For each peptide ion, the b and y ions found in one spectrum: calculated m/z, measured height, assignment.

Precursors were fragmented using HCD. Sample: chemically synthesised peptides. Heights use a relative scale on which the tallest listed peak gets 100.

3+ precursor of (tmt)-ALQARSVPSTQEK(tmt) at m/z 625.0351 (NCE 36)
301.207 (22%) <b1>
376.276 (39%) <y1>
385.248 (32%) <b5^2>
414.291 (15%) <b2>
428.764 (24%) <b6^2>
459.758 (34%) <y6^2>
478.298 (17%) <b7^2>
505.318 (29%) <y2>
526.824 (2%) <b8^2>
542.350 (27%) <b3>
570.340 (7%) <b9^2>
613.387 (17%) <b4>
620.864 (7%) <b10^2>
630.859 (2%) <y9^2>
633.377 (22%) <y3>
666.378 (10%) <y10^2>
684.893 (15%) <b11^2>
730.407 (15%) <y11^2>
734.425 (22%) <y4>
749.415 (24%) <b12^2>
769.488 (2%) <b5>
786.949 (29%) <y12^2>
821.457 (37%) <y5>
856.520 (2%) <b6>
918.509 (100%) <y6>
955.589 (17%) <b7>
1017.578 (10%) <y7>
1104.610 (15%) <y8>
1368.780 (2%) <b11>
1497.822 (2%) <b12>

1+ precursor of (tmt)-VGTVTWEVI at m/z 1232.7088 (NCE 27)
329.239 (17%) <b1>
386.260 (7%) <b2>
487.308 (20%) <b3>
586.376 (49%) <b4>
687.424 (57%) <b5>
873.503 (37%) <b6>
1002.546 (100%) <b7>
1101.614 (89%) <b8>

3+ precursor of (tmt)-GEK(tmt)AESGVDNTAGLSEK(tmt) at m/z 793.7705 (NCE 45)
287.192 (14%) <b1>
376.276 (88%) <y1>
387.250 (14%) <b3^2>
416.234 (33%) <b2>
422.768 (12%) <b4^2>
487.290 (47%) <b5^2>
505.318 (34%) <y2>
530.806 (33%) <b6^2>
559.316 (57%) <b7^2>
592.350 (88%) <y3>
608.851 (19%) <b8^2>
666.364 (100%) <b9^2>
705.434 (19%) <y4>
723.385 (45%) <b10^2>
762.456 (57%) <y5>
773.492 (17%) <b3>
773.909 (10%) <b11^2>
809.428 (3%) <b12^2>
833.493 (30%) <y6>
837.939 (5%) <b13^2>
844.529 (11%) <b4>
934.541 (12%) <y7>
973.572 (14%) <b5>
1048.584 (10%) <y8>
1060.604 (11%) <b6>
1117.625 (16%) <b7>
1163.611 (3%) <y9>
1216.694 (5%) <b8>
1319.700 (1%) <y11>
1331.721 (11%) <b9>
1406.732 (1%) <y12>
1445.764 (4%) <b10>

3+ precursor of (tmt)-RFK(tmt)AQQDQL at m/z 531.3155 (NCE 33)
132.102 (20%) <y1>
260.160 (10%) <y2>
481.321 (10%) <b4^2>
545.350 (20%) <b5^2>
609.380 (20%) <b6^2>
666.893 (100%) <b7^2>
730.922 (40%) <b8^2>

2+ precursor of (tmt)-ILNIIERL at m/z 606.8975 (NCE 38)
132.102 (6%) <y1>
288.203 (46%) <y2>
343.254 (59%) <b1>
417.246 (11%) <y3>
456.338 (28%) <b2>
530.330 (13%) <y4>
541.350 (33%) <b7^2>
570.381 (97%) <b3>
643.414 (8%) <y5>
683.465 (100%) <b4>
757.457 (38%) <y6>
796.549 (44%) <b5>
870.541 (69%) <y7>
925.592 (35%) <b6>

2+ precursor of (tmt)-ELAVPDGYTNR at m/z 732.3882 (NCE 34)
175.119 (13%) <y1>
289.162 (3%) <y2>
359.213 (36%) <b1>
390.210 (2%) <y3>
472.297 (25%) <b2>
543.334 (57%) <b3>
610.294 (100%) <y5>
642.402 (68%) <b4>
725.321 (2%) <y6>
822.374 (40%) <y7>
854.482 (39%) <b6>
911.504 (6%) <b7>
921.442 (10%) <y8>
992.480 (13%) <y9>
1074.567 (4%) <b8>
1105.564 (17%) <y10>
1289.657 (4%) <b10>

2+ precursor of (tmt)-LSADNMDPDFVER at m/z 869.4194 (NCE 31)
175.119 (16%) <y1>
304.162 (2%) <y2>
343.254 (17%) <b1>
403.230 (2%) <y3>
430.286 (7%) <b2>
501.323 (4%) <b3>
550.298 (37%) <y4>
616.350 (22%) <b4>
730.393 (6%) <b5>
762.378 (100%) <y6>
861.434 (11%) <b6>
877.405 (2%) <y7>
976.461 (74%) <b7>
1008.445 (1%) <y8>
1122.488 (9%) <y9>
1188.540 (12%) <b9>
1237.515 (2%) <y10>
1308.552 (2%) <y11>
1335.609 (2%) <b10>
1395.584 (6%) <y12>
1563.720 (3%) <b12>

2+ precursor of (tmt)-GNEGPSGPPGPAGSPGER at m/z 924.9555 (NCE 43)
175.119 (70%) <y1>
287.192 (48%) <b1>
304.162 (4%) <y2>
361.183 (5%) <y3>
401.235 (70%) <b2>
414.204 (4%) <y9^2>
458.236 (77%) <y4>
462.730 (3%) <y10^2>
511.257 (11%) <y11^2>
530.277 (100%) <b3>
545.268 (17%) <y5>
587.299 (91%) <b4>
602.289 (26%) <y6>
673.326 (9%) <y7>
684.351 (11%) <b5>
770.379 (37%) <y8>
771.383 (45%) <b6>
827.401 (37%) <y9>
828.405 (89%) <b7>
924.453 (54%) <y10>
925.458 (19%) <b8>
1021.506 (55%) <y11>
1022.510 (4%) <b9>
1078.528 (37%) <y12>
1079.532 (20%) <b10>
1165.560 (13%) <y13>
1262.612 (26%) <y14>
1304.643 (4%) <b13>
1319.634 (46%) <y15>
1391.675 (4%) <b14>
1448.676 (7%) <y16>
1562.719 (5%) <y17>
1674.792 (4%) <b17>

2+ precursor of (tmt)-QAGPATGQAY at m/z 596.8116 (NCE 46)
182.081 (21%) <y1>
253.118 (3%) <y2>
358.229 (33%) <b1>
429.266 (28%) <b2>
486.287 (100%) <b3>
583.340 (9%) <b4>
654.377 (34%) <b5>
755.425 (8%) <b6>
812.446 (6%) <b7>
940.505 (1%) <b8>

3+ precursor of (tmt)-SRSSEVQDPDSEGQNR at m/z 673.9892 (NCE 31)
175.119 (3%) <y1>
280.671 (1%) <b3^2>
388.709 (5%) <b5^2>
438.243 (3%) <b6^2>
451.702 (6%) <y8^2>
474.242 (7%) <y4>
502.272 (9%) <b7^2>
559.786 (100%) <b8^2>
603.284 (2%) <y5>
608.312 (1%) <b9^2>
665.825 (18%) <b10^2>
690.317 (15%) <y6>
709.341 (2%) <b11^2>
773.863 (5%) <b12^2>
802.373 (1%) <b13^2>
805.344 (2%) <y7>
866.403 (2%) <b14^2>
875.478 (1%) <b6>
902.396 (48%) <y8>
923.424 (3%) <b15^2>
1003.537 (1%) <b7>
1017.423 (4%) <y9>
1118.564 (4%) <b8>
1145.482 (1%) <y10>
1244.550 (1%) <y11>

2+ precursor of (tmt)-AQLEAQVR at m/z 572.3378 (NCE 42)
175.119 (100%) <y1>
274.187 (10%) <y2>
301.207 (32%) <b1>
402.246 (5%) <y3>
429.266 (56%) <b2>
473.283 (41%) <y4>
542.350 (37%) <b3>
602.326 (11%) <y5>
671.393 (62%) <b4>
715.410 (11%) <y6>
742.430 (35%) <b5>
843.468 (14%) <y7>
870.488 (25%) <b6>

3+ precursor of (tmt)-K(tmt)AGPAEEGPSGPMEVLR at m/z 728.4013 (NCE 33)
175.119 (66%) <y1>
288.203 (13%) <y2>
294.218 (15%) <b1^2>
329.736 (12%) <b2^2>
358.247 (37%) <b3^2>
372.707 (5%) <y6^2>
387.271 (23%) <y3>
401.218 (4%) <y7^2>
406.773 (9%) <b4^2>
442.292 (43%) <b5^2>
493.260 (18%) <y9^2>
506.813 (98%) <b6^2>
516.314 (8%) <y4>
521.771 (6%) <y10^2>
571.335 (100%) <b7^2>
587.428 (17%) <b1>
599.845 (85%) <b8^2>
647.354 (6%) <y5>
648.372 (9%) <b9^2>
658.465 (8%) <b2>
691.888 (23%) <b10^2>
715.487 (12%) <b3>
720.398 (51%) <b11^2>
744.407 (27%) <y6>
768.925 (6%) <b12^2>
801.429 (28%) <y7>
834.445 (12%) <b13^2>
883.577 (4%) <b5>
888.461 (25%) <y8>
898.966 (25%) <b14^2>
948.500 (9%) <b15^2>
985.514 (33%) <y9>
1005.043 (16%) <b16^2>
1012.619 (11%) <b6>
1042.535 (55%) <y10>
1141.662 (11%) <b7>
1171.578 (19%) <y11>
1198.683 (12%) <b8>
1300.620 (16%) <y12>
1371.657 (4%) <y13>
1525.732 (5%) <y15>